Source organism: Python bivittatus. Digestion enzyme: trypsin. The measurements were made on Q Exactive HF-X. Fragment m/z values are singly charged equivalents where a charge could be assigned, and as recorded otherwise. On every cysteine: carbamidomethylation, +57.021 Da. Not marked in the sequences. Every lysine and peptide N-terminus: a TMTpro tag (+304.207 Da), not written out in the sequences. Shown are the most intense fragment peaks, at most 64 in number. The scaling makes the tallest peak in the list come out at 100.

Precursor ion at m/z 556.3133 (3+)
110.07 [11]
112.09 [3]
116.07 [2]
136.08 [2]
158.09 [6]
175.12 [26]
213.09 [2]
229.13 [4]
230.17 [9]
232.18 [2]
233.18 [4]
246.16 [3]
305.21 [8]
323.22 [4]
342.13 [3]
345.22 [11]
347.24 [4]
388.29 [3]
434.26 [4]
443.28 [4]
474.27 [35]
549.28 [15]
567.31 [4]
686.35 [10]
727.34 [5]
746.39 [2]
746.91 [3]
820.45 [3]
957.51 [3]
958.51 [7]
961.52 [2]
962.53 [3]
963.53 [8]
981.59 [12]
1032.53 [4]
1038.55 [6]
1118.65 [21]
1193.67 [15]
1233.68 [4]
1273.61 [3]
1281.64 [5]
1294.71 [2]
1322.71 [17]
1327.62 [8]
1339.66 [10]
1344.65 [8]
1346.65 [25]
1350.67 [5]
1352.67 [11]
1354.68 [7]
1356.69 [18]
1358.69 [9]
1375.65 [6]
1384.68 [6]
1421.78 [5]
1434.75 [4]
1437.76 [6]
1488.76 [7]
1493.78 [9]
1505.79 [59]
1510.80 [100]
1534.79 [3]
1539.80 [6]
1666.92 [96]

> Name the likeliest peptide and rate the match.
EDKPDEVAR
Match confidence: near certain, 99%
Alternative assignments: none close

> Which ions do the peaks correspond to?
112.09	Imm-R-NH3
158.09	y1-NH3
175.12	y1
229.13	y2-NH3
246.16	y2
305.21	cleaved tag
342.13	int(PDE)
345.22	y3
434.26	b1
474.27	y4
549.28	b2
686.35	y6
746.91	b8²⁺
981.59	b3
1118.65	y7
1193.67	b5
1233.68	y8
1294.71	a6
1322.71	b6
1421.78	b7
1666.92	p